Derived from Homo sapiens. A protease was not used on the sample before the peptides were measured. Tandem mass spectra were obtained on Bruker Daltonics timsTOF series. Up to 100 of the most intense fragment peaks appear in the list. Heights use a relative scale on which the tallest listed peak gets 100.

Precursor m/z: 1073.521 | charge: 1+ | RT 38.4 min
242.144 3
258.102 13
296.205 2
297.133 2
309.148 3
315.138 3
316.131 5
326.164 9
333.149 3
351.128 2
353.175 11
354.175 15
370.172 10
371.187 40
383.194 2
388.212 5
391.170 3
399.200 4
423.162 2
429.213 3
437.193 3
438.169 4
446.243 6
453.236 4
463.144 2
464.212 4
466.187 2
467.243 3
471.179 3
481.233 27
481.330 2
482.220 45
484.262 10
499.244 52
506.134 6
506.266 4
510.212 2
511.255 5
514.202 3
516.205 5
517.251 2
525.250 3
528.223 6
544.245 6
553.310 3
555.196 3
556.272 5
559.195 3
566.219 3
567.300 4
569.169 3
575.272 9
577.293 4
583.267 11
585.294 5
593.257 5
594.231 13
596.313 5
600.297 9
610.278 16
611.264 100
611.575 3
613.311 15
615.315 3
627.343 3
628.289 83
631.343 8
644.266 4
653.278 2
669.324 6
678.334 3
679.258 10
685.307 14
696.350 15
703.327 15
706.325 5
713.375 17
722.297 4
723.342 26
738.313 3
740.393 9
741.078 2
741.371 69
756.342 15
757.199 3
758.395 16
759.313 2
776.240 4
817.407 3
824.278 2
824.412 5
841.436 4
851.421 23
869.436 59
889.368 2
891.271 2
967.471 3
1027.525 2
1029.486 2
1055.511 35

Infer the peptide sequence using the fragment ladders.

Neutral mass 1072.514 Da (precursor m/z 1073.521, 1+).

y series, C-terminal residue first, counted from water plus a proton (19.018):
y2 333.149: +314.131 = a gap (could be Q + W, in either order)
y3 446.243: +113.094 = L/I
y4 575.272: +129.029 = E
y5 703.327: +128.055 = Q
The last y ion falls 370.19 short of MH+, which corresponds to a gap that this step does not resolve

Series: b; read from: N-terminus; start: a proton (1.007):
b2 258.102: +257.095 = a gap (could be E + Q, in either order)
b3 371.187: +113.085 = L/I
b4 499.244: +128.057 = Q
b5 628.289: +129.045 = E
b6 741.371: +113.082 = L/I
b7 869.436: +128.065 = Q
MH+ - H2O - last b ion: 186.07 = W

Combined: <257.095>LQELQW. These steps give only the mass of each gap. Any L could be I.

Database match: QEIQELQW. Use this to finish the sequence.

QE accounts for the 257.095 gap (calc. 257.101).
Its calculated mass is 1072.519 Da, and the precursor gives 1072.514.

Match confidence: almost certain
Peak annotations: y2 +QW = 333.149; y3 +L = 446.243; y4 +E = 575.272; y5 +Q = 703.327; b2 +QE = 258.102; b3 +I = 371.187; b4 +Q = 499.244; b5 +E = 628.289; b6 +L = 741.371; b7 +Q = 869.436; y2-18 = 315.138; y5-18 = 685.307; b4-18 = 481.233; b4-17 = 482.220; b5-18 = 610.278; b5-17 = 611.264; b6-18 = 723.342; b7-18 = 851.421; a5 = 600.297; a6 = 713.375; a7 = 841.436; p-18 = 1055.511; int. IQ = 242.144; int. IQEL = 484.262